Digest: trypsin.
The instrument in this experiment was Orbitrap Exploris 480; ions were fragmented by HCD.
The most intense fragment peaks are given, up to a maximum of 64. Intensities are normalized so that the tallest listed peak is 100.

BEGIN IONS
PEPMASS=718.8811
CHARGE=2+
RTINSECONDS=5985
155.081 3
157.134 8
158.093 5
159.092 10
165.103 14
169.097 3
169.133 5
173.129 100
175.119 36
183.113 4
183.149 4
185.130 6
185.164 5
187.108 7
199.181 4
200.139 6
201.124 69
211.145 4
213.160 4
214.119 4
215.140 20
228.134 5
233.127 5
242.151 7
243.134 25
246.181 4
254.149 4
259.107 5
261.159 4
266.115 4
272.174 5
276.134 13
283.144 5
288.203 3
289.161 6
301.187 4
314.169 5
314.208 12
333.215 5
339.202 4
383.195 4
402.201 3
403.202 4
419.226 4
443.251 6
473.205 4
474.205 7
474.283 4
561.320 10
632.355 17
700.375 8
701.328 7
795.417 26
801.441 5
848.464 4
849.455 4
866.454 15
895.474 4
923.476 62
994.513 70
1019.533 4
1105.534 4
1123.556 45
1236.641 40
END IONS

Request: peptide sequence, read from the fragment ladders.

The precursor ion at m/z 718.8811 carries charge 2+, so its neutral mass is 1435.748 Da.

y ladder from the C-terminus, baseline water + proton = 19.018:
y1 175.119: +156.101 = R
y2 288.203: +113.084 = L/I
y3 474.283: +186.080 = W
y4 561.320: +87.037 = S
y5 632.355: +71.035 = A
y6 795.417: +163.062 = Y
y7 866.454: +71.037 = A
y8 923.476: +57.022 = G
y9 994.513: +71.037 = A
y10 1123.556: +129.043 = E
y11 1236.641: +113.085 = L/I
Whole peptide (MH+) minus the last y ion: 200.11 = perhaps L/I + S, or T + V (order unknown)

b ions read from the N-terminal end; the starting point is a proton (1.007):
b2 201.124: +200.117 = perhaps L/I + S, or T + V (order unknown)
b3 314.208: +113.084 = L/I
b4 443.251: +129.043 = E

The steps fix [200.117 Da]LEAGAYASWLR, where a mass stands for residues that they leave open. Each L may be isoleucine.

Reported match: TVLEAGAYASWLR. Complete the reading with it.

200.117: TV, 200.116 by calculation
The whole peptide comes to 1435.746 Da, against 1435.748 measured.

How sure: 99%
Interpreted peaks:
ion	m/z
a2	173.129
y9	994.513
b2	201.124
y8	923.476
y10	1123.556
y11	1236.641
y1	175.119
y6	795.417
int LE	243.134
int LE-CO	215.140
y5	632.355
y7	866.454
b3	314.208
Imm-W	159.092
y4	561.320
b4	443.251
int VL-CO	185.164
y1-NH3	158.093
int LEA	314.169
int VL	213.160
b2-H2O	183.113
y3	474.283
y2	288.203